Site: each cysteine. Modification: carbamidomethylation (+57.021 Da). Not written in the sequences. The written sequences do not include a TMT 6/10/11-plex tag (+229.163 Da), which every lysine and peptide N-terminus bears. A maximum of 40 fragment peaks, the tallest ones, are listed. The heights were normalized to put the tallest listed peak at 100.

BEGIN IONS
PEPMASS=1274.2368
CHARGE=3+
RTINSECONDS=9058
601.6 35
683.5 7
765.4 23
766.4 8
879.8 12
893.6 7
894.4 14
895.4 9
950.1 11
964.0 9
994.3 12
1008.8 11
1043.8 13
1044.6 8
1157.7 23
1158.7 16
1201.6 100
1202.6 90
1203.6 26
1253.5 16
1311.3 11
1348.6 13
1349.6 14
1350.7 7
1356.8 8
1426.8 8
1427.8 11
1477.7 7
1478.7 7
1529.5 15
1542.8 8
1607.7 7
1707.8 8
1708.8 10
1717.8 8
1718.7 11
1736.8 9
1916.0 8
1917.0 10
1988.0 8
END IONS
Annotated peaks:
| m/z | ion |
|---|---|
| 1201.6 | y11 |
| 1202.6 | y11+i |
| 601.6 | y11^2 |
| 1157.7 | b9 |
| 765.4 | y7 |
| 1158.7 | b9+i |
| 1349.6 | y12+i |
| 894.4 | y8 |
| 1348.6 | y12 |
| 1043.8 | b19^2 |
| 994.3 | b18^2 |
| 1718.7 | y15-NH3 |
| 1917.0 | b17+i |
| 895.4 | y8+i |
| 1916.0 | b17 |
| 1717.8 | y15-H2O |
| 1426.8 | b12 |
| 766.4 | y7+i |
| 1478.7 | y13+i |
| 1477.7 | y13 |
| 683.5 | b5 |
Putative IDs:
1) LGLGIDEDDPTADDTSAAVT[Formyl]EEM[Oxidation]PPLEGDDDTSR	25%
2) LGLGIDEDDPTADDT[Formyl]SAAVTEEM[Oxidation]PPLEGDDDTSR	5%
3) LGLGIDEDDPTADDTS[Formyl]AAVTEEM[Oxidation]PPLEGDDDTSR	5%
The site of the modification is ambiguous.

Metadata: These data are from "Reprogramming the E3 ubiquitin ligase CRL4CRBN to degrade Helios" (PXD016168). This sample is of Homo sapiens origin. Experimental condition: run type: fraction series; strain: Jurkat; material: cells; health: T-cell acute lymphoblastic leukemia cell line; time: 4 hours; tmt channels: vehicle (DMSO) x3, ALV1 1 µM, ALV2 1 µM; fraction: 11. Digestion: trypsin. Peptides were fragmented with CID and the spectra were recorded on Orbitrap Fusion Lumos. Expect fragment mass errors of up to 0.5 m/z.